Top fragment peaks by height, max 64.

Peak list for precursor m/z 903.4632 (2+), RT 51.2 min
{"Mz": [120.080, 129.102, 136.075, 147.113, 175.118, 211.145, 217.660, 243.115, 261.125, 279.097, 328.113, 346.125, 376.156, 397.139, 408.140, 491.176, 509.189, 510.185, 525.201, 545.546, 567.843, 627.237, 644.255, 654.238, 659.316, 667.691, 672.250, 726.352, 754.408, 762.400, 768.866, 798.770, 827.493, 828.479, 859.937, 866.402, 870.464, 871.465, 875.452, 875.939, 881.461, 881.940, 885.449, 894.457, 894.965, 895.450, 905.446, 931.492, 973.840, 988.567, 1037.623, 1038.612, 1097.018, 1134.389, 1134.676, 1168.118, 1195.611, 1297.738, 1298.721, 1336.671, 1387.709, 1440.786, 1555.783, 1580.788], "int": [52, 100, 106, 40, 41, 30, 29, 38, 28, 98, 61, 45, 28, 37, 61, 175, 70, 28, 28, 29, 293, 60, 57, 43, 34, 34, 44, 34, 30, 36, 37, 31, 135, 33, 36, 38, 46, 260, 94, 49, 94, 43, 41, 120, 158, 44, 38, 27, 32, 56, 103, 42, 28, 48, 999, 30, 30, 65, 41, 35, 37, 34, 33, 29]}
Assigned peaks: {"y1 +K": 147.113, "y7": 827.493, "y9 +PL": 1037.623, "y10 +P": 1134.676, "y10^2+": 567.843, "y11 +Y": 1297.738, "b2 +YD": 279.097, "b3 +E": 408.140, "b4 +T": 509.189, "b5 +Y": 672.250, "y1-H2O": 129.102, "b4-H2O": 491.176, "b5-H2O": 654.238, "a5": 644.255, "parent-H2O^2+": 894.457, "internal PL": 211.145, "internal YP": 261.125, "internal DET-H2O": 328.113, "internal DET": 346.125, "immonium Y": 136.075, "parent-H2O^2+ M+1": 894.965}
Rank 1: YDETYPPLPVEEIIK
Chance of being right: 99%
Other possibilities: -
Modifications: none
Molecular formula: C85H128N16O27
Bond coverage: 7 of 14
Measured neutral mass: 1804.912 Da

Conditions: Sample details: run type: standard. These are HCD spectra. Sample: chemically synthesised peptides.